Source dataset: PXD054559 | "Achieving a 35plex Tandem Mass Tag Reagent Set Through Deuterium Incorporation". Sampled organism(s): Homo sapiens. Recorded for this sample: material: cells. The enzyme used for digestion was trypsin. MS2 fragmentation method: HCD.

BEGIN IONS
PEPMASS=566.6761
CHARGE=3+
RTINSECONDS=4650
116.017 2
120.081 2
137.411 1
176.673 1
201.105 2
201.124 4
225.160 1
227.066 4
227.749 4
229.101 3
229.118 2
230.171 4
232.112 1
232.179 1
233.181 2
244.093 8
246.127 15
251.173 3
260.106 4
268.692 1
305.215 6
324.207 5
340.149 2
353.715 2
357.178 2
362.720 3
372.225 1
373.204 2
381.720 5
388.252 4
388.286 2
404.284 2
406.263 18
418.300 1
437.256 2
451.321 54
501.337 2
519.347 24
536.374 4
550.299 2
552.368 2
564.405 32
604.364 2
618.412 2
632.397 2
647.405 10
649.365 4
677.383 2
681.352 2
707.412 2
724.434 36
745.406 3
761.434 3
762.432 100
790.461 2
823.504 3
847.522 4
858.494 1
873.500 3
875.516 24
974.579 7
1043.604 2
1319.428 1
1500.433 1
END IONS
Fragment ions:
  201.124 int DL-28
  229.118 int DL
  232.112 int VC(cam)-28
  244.093 int QD
  260.106 int VC(cam)
  305.215 intact tag
  357.178 int LQD
  362.720 y3^2
  406.263 b1
  451.321 y1
  501.337 b2-18
  519.347 b2
  564.405 y2
  647.405 b3
  707.412 y3-17
  724.434 y3
  745.406 b4-17
  762.432 b4
  823.504 y4
  847.522 a5
  858.494 b5-17
  875.516 b5
  974.579 b6
Leading candidate: (tmtpro)-TLQDLVC(cam)LK(tmtpro)
Estimated probability: 99%
Molecular formula: C63[13C]14H134N14[15N]4O21S | Intensity explained: 76% | Cleavages seen: 8 of 8 | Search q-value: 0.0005 | Organism: Homo sapiens | Measured neutral mass: 1697.006 Da